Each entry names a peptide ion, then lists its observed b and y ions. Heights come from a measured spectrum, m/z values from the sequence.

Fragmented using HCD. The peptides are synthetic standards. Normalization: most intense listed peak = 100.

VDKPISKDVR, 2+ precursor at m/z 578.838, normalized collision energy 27
175.119 2 y1
215.103 3 b2
274.187 100 y2
343.198 5 b3
389.214 2 y3
407.743 13 y7(2+)
471.790 75 y8(2+)
517.309 2 y4
529.304 9 y9(2+)
553.334 2 b5
604.341 5 y5
717.425 4 y6
768.461 4 b7
814.478 81 y7
883.488 53 b8
942.573 4 y8
982.557 2 b9

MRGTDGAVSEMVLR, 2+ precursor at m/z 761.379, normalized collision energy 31
175.119 48 y1
288.149 16 b2
288.203 4 y2
345.170 2 b3
387.271 2 y3
502.727 7 b10(2+)
518.312 19 y4
561.245 100 b5
568.247 2 b11(2+)
617.781 2 b12(2+)
647.354 3 y5
689.304 4 b7
695.859 3 y13(2+)
734.387 14 y6
788.372 6 b8
833.455 10 y7
904.492 5 y8
961.514 85 y9
1004.447 19 b10
1076.541 7 y10
1135.487 11 b11
1177.588 5 y11
1234.610 35 y12
1347.640 11 b13

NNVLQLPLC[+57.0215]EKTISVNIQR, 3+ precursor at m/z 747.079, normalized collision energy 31
175.119 7 y1
229.093 87 b2
303.178 6 y2
328.162 65 b3
416.262 2 y3
441.246 8 b4
529.819 2 y9(2+)
530.305 8 y4
569.304 3 b5
594.341 1 y10(2+)
629.373 4 y5
674.356 13 y11(2+)
682.388 2 b6
716.405 25 y6
730.898 6 y12(2+)
779.424 100 y13(2+)
829.489 14 y7
835.967 40 y14(2+)
899.996 14 y15(2+)
930.537 24 y8
956.538 44 y16(2+)
1006.072 9 y17(2+)
1058.632 9 y9
1187.674 7 y10
1347.705 7 y11
1460.789 2 y12
1557.842 10 y13

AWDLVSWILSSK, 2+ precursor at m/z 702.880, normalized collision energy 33
147.113 6 y1
234.145 11 y2
258.124 61 b2
321.177 39 y3
373.151 100 b3
434.261 36 y4
486.235 12 b4
547.345 18 y5
585.303 4 b5
672.335 1 b6
733.424 15 y6
820.456 60 y7
858.414 1 b7
919.525 37 y8
971.499 1 b8
1032.609 16 y9
1147.636 43 y10

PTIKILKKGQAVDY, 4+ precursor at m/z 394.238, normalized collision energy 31
182.081 100 y1
199.108 32 b2
220.647 2 b4(2+)
277.189 6 b5(2+)
297.108 10 y2
312.192 10 b3
333.731 3 b6(2+)
393.592 35 b11(3+)
426.615 22 b12(3+)
440.287 19 b4
459.282 7 y12(3+)
461.826 3 b8(2+)
464.957 54 b13(3+)
553.371 14 b5
554.366 14 b10(2+)
589.885 48 b11(2+)
639.419 11 b12(2+)
666.455 9 b6

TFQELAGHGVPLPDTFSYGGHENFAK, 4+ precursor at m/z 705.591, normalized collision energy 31
147.113 17 y1
183.113 3 y3(2+)
218.150 7 y2
240.134 3 y4(2+)
249.123 42 b2
249.126 42 y6(3+)
287.140 2 y8(3+)
365.218 6 y3
373.185 2 y6(2+)
377.182 9 b3
401.696 4 y7(2+)
430.206 11 y8(2+)
471.227 11 b9(2+)
479.261 10 y4
506.225 6 b4
511.738 8 y9(2+)
520.762 5 b10(2+)
523.904 19 y14(3+)
555.254 19 y10(2+)
569.288 4 b11(2+)
593.949 5 y16(3+)
608.304 9 y5
628.788 9 y11(2+)
679.312 16 y12(2+)
734.352 7 y21(3+)
736.826 8 y13(2+)
745.363 8 y6
772.047 6 y22(3+)
785.352 100 y14(2+)
802.384 9 y7
841.894 8 y15(2+)
857.747 12 y24(3+)
859.406 52 y8
890.420 37 y16(2+)
941.448 12 b9
968.465 4 y18(2+)
1022.469 22 y9
1040.516 23 b10
1109.501 25 y10
1256.569 9 y11
1569.697 8 y14

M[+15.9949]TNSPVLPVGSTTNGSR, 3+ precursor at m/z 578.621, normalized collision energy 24
175.119 1 y1
249.090 3 b2
267.635 1 y5(2+)
318.159 4 y6(2+)
319.172 4 y3
361.675 3 y7(2+)
363.133 2 b3
390.186 3 y8(2+)
433.215 10 y4
488.246 100 y10(2+)
534.263 22 y5
544.788 8 y11(2+)
547.218 3 b5
635.311 13 y6
646.286 22 b6
722.343 14 y7
759.371 32 b7
779.364 70 y8
878.433 11 y9
955.492 4 b9
975.485 23 y10
1012.513 3 b10
1099.545 1 b11

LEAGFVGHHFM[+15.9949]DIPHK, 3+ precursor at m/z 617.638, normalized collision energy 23
147.113 9 y1
243.134 72 b2
284.172 3 y2
314.171 11 b3
371.193 4 b4
381.224 12 y3
494.309 6 y4
518.261 5 b5
520.753 3 y8(2+)
548.272 4 b10(2+)
667.327 19 y11(2+)
679.303 3 b12(2+)
740.861 9 y12(2+)
769.372 26 y13(2+)
804.891 100 y14(2+)
869.412 15 y15(2+)

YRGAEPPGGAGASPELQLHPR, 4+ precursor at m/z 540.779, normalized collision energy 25
205.119 2 y3(2+)
272.172 17 y2
325.690 1 y5(2+)
330.522 5 y8(3+)
337.666 20 b6(2+)
359.533 2 y9(3+)
382.232 6 y6(2+)
386.193 18 b7(2+)
409.231 12 y3
414.704 16 b8(2+)
425.898 2 y12(3+)
443.214 22 b9(2+)
444.905 4 y13(3+)
446.754 1 y7(2+)
478.733 31 b10(2+)
495.280 38 y8(2+)
496.264 100 y15(3+)
507.244 18 b11(2+)
522.315 10 y4
538.796 31 y9(2+)
542.762 15 b12(2+)
574.315 12 y10(2+)
577.273 5 b5
586.278 16 b13(2+)
602.825 54 y11(2+)
638.344 13 y12(2+)
650.373 9 y5
666.855 17 y13(2+)
674.326 56 b6
695.365 22 y14(2+)
699.326 11 b15(2+)
743.892 13 y15(2+)
755.868 2 b16(2+)
763.457 4 y6
819.897 4 b17(2+)
828.400 6 b8
885.421 9 b9
892.500 2 y7
956.458 3 b10
989.553 6 y8
1013.480 2 b11